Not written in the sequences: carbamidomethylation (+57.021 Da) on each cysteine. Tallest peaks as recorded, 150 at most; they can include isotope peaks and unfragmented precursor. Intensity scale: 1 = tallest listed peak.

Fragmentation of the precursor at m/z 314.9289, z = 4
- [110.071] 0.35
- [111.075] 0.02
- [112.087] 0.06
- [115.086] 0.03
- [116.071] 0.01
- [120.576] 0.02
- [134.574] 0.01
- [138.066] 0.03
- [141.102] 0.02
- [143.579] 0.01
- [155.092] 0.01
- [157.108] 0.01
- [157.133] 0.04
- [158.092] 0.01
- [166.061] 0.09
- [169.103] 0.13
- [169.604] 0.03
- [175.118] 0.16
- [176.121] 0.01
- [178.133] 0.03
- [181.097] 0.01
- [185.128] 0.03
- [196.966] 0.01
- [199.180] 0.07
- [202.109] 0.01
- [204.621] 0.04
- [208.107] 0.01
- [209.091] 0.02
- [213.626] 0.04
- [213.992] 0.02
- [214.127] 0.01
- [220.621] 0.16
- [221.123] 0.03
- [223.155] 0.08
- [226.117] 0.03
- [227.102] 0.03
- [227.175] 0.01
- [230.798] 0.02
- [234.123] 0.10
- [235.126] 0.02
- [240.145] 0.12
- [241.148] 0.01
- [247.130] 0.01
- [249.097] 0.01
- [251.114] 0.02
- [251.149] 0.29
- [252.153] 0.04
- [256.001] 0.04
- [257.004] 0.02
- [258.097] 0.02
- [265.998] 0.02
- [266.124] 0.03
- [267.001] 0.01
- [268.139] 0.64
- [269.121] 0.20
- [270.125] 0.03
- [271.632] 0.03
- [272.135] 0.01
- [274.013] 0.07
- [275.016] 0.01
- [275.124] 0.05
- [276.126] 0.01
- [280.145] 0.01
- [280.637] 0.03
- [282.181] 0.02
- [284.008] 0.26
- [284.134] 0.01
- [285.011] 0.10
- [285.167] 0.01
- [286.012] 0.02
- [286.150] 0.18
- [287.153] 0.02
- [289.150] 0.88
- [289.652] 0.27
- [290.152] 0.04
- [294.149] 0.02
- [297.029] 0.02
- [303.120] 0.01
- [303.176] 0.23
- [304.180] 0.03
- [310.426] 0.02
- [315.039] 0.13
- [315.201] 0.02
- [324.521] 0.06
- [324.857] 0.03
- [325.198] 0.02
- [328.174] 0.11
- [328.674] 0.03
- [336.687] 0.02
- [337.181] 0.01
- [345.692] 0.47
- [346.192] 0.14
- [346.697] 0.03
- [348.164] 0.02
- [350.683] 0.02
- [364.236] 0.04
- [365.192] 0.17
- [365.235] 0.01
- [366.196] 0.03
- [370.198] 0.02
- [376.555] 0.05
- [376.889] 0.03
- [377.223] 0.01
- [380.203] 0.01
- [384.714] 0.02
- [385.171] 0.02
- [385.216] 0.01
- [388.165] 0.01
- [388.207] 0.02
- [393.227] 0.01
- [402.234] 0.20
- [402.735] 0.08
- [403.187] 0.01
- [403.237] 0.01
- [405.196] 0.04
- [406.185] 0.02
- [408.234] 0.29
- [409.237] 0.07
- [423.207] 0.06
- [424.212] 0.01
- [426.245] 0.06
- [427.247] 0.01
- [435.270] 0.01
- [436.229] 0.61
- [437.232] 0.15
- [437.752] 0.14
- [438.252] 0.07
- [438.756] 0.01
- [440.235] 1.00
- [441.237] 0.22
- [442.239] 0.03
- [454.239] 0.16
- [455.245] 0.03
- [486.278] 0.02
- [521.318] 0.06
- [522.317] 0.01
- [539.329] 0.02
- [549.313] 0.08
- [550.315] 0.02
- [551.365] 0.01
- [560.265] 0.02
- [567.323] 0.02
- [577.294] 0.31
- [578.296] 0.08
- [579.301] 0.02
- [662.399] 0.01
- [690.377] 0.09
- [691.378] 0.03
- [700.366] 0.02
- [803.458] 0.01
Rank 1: ERPALLHHQR
Confidence: 0.99
Modified residues: none
Chemical formula: C54H89N21O14
Theoretical neutral mass: 1255.6898 Da
Share of listed intensity explained: 77%
Backbone bonds with an ion: 9 of 9
Protein match: Zinc finger protein 324B (ZNF324B, Q6AW86)
Observed mass: 1255.686 Da
Order not fixed by the main ion series: none
Labelled peaks:
mz,ion
110.071,imm. H
111.075,imm. H isotope
112.087,imm. R-NH3
134.574,b2-H2O++
143.579,b2++
157.108,y1-H2O
157.133,AL-CO internal
158.092,y1-NH3
175.118,y1
176.121,y1 isotope
185.128,AL internal
199.180,LL-CO internal
220.621,y3++
221.123,y3++ isotope
223.155,LH-CO internal
227.175,LL internal
230.798,y5+++
247.130,HH-CO internal
251.149,LH internal
252.153,LH internal isotope
266.124,HQ internal
268.139,b2-H2O
269.121,b2-NH3
270.125,b2-NH3 isotope
275.124,HH internal
276.126,HH internal isotope
280.637,y4-NH3++
282.181,PAL internal
285.167,y2-H2O
286.150,b2
287.153,b2 isotope
289.150,y4++
289.652,y4++ isotope
290.152,y4++ 2nd isotope
303.176,y2
304.180,y2 isotope
310.426,parent-H2O++++
324.521,y8+++
324.857,y8+++ isotope
325.198,RPA internal
337.181,y5-NH3++
345.692,y5++
346.192,y5++ isotope
346.697,y5++ 2nd isotope
365.192,b3-H2O
366.196,b3-H2O isotope
376.555,y9+++
376.889,y9+++ isotope
377.223,y9+++ 2nd isotope
388.207,LHH internal
402.234,y6++
402.735,y6++ isotope
403.237,y6++ 2nd isotope
423.207,y3-NH3
424.212,y3-NH3 isotope
426.245,a4
427.247,a4 isotope
435.270,ALLH internal
436.229,b4-H2O
437.232,b4-H2O isotope
437.752,y7++
438.252,y7++ isotope
438.756,y7++ 2nd isotope
440.235,y3
441.237,y3 isotope
442.239,y3 2nd isotope
454.239,b4
455.245,b4 isotope
486.278,y8++
539.329,a5
549.313,b5-H2O
550.315,b5-H2O isotope
560.265,y4-NH3
567.323,b5
577.294,y4
578.296,y4 isotope
579.301,y4 2nd isotope
662.399,b6-H2O
690.377,y5
691.378,y5 isotope
803.458,y6

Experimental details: The sample under study is from Homo sapiens. Proteins were cut into peptides with trypsin. Fragmentation = HCD.